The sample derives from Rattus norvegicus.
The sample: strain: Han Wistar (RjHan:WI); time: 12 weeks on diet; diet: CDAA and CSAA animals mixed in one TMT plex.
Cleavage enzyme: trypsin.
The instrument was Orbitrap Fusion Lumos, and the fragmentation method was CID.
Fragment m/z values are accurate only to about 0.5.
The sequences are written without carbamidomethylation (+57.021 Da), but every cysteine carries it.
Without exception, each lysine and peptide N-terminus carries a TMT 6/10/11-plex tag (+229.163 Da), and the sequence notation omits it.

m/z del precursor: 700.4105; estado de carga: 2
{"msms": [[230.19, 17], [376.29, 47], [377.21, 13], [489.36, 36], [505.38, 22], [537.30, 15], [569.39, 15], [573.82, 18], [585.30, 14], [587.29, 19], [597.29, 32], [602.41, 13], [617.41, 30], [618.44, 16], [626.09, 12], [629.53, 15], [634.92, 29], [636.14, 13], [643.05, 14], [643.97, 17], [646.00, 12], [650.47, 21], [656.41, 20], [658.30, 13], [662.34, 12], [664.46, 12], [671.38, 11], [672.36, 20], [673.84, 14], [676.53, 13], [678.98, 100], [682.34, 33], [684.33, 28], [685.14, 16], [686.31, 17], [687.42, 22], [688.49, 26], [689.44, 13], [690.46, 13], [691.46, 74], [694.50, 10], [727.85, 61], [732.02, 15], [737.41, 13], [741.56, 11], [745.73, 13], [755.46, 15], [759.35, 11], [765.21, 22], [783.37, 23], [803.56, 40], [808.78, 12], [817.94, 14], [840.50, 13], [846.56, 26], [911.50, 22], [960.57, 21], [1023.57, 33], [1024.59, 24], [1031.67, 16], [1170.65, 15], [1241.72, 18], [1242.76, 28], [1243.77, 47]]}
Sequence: FGYWGALK (confidence 0.99)
Elemental formula: C64[13C]8H104N12[15N]2O14 | Mass error: -0.1 ppm | Intensity explained: 28% | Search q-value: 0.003
Marked peaks: precursor-H2O++ 691.46; y1 376.29; y5 803.56; y2 489.36; y7 1023.57; b3 597.29; y4 617.41; b4 783.37; b6 911.50; y4 iso1 618.44; a3 569.39; b5 840.50; b1 377.21